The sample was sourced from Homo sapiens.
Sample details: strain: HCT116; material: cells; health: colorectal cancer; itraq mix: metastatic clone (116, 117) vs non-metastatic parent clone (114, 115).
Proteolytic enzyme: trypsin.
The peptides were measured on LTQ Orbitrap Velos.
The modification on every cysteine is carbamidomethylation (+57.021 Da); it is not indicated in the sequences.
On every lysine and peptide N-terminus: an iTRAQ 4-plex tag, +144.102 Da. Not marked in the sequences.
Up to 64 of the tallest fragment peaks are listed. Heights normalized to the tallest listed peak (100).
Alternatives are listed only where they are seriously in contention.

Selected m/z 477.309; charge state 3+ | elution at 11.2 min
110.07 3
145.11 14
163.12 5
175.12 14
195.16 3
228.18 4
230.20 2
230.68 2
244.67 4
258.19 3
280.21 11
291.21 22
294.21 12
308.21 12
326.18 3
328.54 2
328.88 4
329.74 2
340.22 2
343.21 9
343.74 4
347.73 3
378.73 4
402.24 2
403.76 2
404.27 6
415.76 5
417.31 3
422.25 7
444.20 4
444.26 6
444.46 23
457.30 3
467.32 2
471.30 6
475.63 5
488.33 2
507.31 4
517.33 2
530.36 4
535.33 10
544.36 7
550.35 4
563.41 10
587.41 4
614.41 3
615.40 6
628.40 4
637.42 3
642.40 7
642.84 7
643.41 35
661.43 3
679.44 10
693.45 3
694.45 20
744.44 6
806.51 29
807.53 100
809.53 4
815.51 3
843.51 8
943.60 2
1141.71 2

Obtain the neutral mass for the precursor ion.
Taking the proton mass 1.00728 off the m/z and then multiplying by 3 gives 1428.905 Da.

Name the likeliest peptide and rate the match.
- KAVVEKPAR, 99%

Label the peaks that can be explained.
175.12 is y1, 343.21 is y3, 615.40 is y4, 308.21 is y4^2, 744.44 is y5, 843.51 is y6, 422.25 is y6^2, 507.31 is y8^2, 417.31 is b1, 488.33 is b2, 244.67 is b2^2, 587.41 is b3, 294.21 is b3^2, 343.74 is b4^2, 815.51 is b5, 544.36 is b6^2, 628.40 is b8^2, 326.18 is y3-17, 471.30 is prec-18^3, 145.11 is whole tag

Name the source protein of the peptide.
Pre-mRNA-splicing factor ATP-dependent RNA helicase DHX16 (DHX16, O60231), residues 73 to 81.